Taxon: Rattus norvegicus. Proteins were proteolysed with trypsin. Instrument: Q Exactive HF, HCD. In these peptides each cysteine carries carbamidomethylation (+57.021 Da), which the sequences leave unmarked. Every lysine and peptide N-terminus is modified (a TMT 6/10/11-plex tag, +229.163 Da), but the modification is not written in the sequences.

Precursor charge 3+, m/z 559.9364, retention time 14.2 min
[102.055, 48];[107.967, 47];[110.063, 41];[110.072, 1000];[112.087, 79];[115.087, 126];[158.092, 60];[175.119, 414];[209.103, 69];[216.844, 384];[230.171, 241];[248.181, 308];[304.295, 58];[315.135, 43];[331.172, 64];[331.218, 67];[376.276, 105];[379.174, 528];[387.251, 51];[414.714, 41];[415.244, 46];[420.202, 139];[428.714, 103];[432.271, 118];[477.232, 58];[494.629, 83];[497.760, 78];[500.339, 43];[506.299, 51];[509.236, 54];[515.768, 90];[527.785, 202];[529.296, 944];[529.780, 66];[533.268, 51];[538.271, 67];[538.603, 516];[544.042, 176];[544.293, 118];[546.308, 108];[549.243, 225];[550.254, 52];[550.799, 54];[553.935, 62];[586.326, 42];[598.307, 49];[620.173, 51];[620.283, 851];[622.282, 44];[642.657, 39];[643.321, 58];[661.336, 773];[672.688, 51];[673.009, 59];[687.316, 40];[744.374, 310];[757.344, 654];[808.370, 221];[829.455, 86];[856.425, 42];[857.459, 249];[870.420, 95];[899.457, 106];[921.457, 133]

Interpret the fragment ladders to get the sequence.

Charge 3+ and m/z 559.9364 put the neutral mass of the precursor at 1676.787 Da.

With water plus a proton (19.018) as the starting point, the y ladder from the C-terminus reads:
y1 175.119: +156.101 = R
y3 420.202: +245.083 = maybe M + N; order not shown
y4 549.243: +129.041 = E
y5 620.283: +71.040 = A
y6 757.344: +137.061 = H
y7 870.420: +113.076 = L/I
Subtract the last y ion from the whole peptide (MH+): 807.37 = a gap of unknown composition

The b series goes from the N-terminus, and its starting value is a proton (1.007):
b1 331.218: +330.211 = T with the terminal +229.16
b2 432.271: +101.053 = T
b3 546.308: +114.037 = N
b4 661.336: +115.028 = D
b5 808.370: +147.034 = M(+15.99)
b6 921.457: +113.087 = L/I

From these steps alone: TTNDM(+15.99)LHAE<245.083>R. Each L may be isoleucine.

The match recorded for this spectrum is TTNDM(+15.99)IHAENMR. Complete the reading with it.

The gap of 245.083 is NM, calculated 245.083.
The peptide's calculated mass is 1676.781 Da.

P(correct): 99%
Ions assigned: 110.072 is imm H; 620.283 is y5; 661.336 is b4; 757.344 is y6; 379.174 is y6^2; 538.603 is precursor-64^3; 175.119 is y1; 744.374 is b5-64; 857.459 is b6-64; 230.171 is intact tag; 549.243 is y4; 808.370 is b5; 420.202 is y3; 921.457 is b6; 432.271 is b2; 546.308 is b3; 870.420 is y7; 112.087 is imm R-17; 209.103 is internal HA; 331.218 is b1; 553.935 is precursor-18^3; 158.092 is y1-17; 643.321 is b4-18; 477.232 is y8-64^2; 509.236 is y8^2; 102.055 is imm E